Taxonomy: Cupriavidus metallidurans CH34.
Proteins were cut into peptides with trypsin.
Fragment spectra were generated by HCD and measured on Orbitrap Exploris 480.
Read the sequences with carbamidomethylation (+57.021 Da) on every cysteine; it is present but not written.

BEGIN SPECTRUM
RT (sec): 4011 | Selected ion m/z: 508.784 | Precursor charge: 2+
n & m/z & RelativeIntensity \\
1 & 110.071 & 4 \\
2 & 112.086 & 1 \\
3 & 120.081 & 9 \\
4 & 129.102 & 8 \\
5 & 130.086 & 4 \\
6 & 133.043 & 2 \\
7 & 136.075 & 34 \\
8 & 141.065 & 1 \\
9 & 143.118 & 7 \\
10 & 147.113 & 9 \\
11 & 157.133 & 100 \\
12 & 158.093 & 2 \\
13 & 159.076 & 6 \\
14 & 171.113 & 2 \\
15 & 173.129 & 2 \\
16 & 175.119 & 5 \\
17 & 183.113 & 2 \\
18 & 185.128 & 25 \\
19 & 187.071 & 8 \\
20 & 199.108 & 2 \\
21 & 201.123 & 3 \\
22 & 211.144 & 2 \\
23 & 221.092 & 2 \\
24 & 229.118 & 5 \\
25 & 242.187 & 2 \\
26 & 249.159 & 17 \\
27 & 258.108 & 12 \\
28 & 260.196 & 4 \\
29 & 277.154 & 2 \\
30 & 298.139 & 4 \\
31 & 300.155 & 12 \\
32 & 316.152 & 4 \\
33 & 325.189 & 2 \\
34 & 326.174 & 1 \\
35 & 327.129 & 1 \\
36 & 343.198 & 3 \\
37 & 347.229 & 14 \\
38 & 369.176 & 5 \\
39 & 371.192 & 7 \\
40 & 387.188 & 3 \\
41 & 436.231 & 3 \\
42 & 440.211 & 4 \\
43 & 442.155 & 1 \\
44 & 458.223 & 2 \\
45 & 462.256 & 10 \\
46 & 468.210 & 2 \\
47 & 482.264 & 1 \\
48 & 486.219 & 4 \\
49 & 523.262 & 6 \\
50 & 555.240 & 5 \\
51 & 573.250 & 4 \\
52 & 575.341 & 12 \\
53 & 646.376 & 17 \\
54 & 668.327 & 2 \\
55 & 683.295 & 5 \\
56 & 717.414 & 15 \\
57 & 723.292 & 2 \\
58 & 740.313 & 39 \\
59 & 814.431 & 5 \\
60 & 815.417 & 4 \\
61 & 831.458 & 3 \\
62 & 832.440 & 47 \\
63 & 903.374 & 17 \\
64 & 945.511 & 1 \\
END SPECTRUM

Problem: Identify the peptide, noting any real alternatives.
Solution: ALN(+0.98)AALDSIK
Confidence: very strong, 99%
Other candidates: none close

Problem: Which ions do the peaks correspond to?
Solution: 129.102 is y1-H2O, 130.086 is y1-NH3, 147.113 is y1, 157.133 is a2, 159.076 is N(+0.98)A-CO internal, 173.129 is SI-CO internal, 183.113 is SI-H2O internal, 185.128 is b2, 187.071 is N(+0.98)A internal, 201.123 is SI internal, 229.118 is LN(+0.98) internal, 242.187 is y2-H2O, 258.108 is N(+0.98)AA internal, 260.196 is y2, 298.139 is LDS-H2O internal, 300.155 is b3, 316.152 is LDS internal, 343.198 is a4, 347.229 is y3, 371.192 is b4, 387.188 is ALDS internal, 462.256 is y4, 575.341 is y5, 646.376 is y6, 717.414 is y7, 814.431 is y8-H2O, 815.417 is y8-NH3, 832.440 is y8

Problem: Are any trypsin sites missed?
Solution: No, none.

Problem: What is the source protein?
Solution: Histone-like bacterial DNA-binding protein (hupB, Q1LE15), residues 24 to 33.

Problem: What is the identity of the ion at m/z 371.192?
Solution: That peak, m/z 371.192, is b4: the first 4 residues (ALNA), charge 1+.